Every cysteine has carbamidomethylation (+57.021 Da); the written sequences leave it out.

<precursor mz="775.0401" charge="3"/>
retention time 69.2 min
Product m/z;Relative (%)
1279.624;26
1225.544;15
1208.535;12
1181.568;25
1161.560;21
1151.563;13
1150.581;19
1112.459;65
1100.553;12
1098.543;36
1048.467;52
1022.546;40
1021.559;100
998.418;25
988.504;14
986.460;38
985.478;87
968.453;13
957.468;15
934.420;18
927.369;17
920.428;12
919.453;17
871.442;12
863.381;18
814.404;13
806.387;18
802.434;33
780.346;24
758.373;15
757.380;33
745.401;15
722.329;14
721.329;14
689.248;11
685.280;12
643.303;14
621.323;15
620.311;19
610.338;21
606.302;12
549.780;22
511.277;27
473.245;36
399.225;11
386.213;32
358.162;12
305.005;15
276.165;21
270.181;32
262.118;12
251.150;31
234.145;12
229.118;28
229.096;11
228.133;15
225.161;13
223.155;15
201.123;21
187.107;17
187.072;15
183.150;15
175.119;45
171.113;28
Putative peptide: no confident match

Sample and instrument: Enzymatic digestion was performed using trypsin. The mass spectrometer used was Q Exactive HF-X, with HCD as the fragmentation method.